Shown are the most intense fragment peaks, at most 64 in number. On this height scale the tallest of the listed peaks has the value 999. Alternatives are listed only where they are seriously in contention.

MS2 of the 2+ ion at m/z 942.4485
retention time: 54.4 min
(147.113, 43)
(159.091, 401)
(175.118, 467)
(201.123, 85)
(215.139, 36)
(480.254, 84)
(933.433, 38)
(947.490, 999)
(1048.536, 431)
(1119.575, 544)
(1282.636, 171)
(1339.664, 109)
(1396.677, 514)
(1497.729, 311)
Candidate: EAWTGGYATPAEAVAAYR, very high
Molecular formula: C85H122N22O27
Neutral mass: 1882.882 Da
Interpreted peaks: 159.091 is imm. W; 175.118 is y1; 480.254 is y4; 933.433 is prec-H2O²⁺; 947.490 is y9; 1048.536 is y10; 1119.575 is y11; 1282.636 is y12; 1339.664 is y13; 1396.677 is y14; 1497.729 is y15

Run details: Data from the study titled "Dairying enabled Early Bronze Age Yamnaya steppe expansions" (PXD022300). Ancient dental calculus from individuals of the western Eurasian steppe, from the Eneolithic to the Late Bronze Age, was analysed by shotgun palaeoproteomics. The aim was to detect dietary milk proteins and their animal source, and to test whether dairying began at the start of the Early Bronze Age. Each run is one individual's calculus extract. Conditions of this sample: organism: Homo sapiens; material: dental calculus (ancient). The enzyme used for digestion was trypsin. Analysis was carried out on Q Exactive HF.